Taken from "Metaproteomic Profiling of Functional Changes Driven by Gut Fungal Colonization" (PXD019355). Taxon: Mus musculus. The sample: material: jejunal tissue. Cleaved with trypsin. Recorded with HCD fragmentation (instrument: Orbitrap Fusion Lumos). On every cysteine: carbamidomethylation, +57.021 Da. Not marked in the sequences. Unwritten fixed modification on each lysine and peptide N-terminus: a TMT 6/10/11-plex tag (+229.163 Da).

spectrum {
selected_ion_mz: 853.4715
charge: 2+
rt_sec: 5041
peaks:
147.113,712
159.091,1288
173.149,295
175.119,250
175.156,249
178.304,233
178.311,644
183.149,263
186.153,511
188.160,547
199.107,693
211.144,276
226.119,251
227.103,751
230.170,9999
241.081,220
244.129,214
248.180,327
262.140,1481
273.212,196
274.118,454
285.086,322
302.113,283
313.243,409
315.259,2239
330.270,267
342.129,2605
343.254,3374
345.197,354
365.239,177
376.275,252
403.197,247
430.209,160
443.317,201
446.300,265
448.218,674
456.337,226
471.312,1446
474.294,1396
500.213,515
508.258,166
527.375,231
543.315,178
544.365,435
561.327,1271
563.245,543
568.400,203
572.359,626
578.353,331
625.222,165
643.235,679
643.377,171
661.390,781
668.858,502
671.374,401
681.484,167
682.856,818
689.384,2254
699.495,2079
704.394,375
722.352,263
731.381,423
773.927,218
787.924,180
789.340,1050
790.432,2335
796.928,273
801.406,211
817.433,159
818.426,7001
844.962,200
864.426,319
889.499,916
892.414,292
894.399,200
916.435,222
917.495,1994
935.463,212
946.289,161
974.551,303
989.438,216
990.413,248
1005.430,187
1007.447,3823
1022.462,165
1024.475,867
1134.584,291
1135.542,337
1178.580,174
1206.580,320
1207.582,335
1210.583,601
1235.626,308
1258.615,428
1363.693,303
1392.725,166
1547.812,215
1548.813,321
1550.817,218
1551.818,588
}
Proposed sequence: LQTCCDKPLL
Estimated confidence: near certain
PTMs: only the fixed ones
Theoretical neutral mass: 1704.9308 Da
Cleavages seen: 9 of 9
Protein's organism: Mus musculus
Specificity: one end was not made by the enzyme
Order not fixed by the main ion series: none
Annotation: y4 = 699.495, y6 = 974.551, y7 = 1134.584, y8 = 1235.626, y9 = 1363.693, b1 = 343.254, b2 = 471.312, b3 = 572.359, b5 = 892.414, b6 = 1007.447, b7^2+ = 682.856, b8^2+ = 731.381, b9^2+ = 787.924, y4-H2O = 681.484, b6-H2O = 989.438, b6-NH3 = 990.413, a1 = 315.259, a2 = 443.317, a3 = 544.365, a5 = 864.426, p-NH3^2+ = 844.962, int KPL = 568.400, cleaved tag = 230.170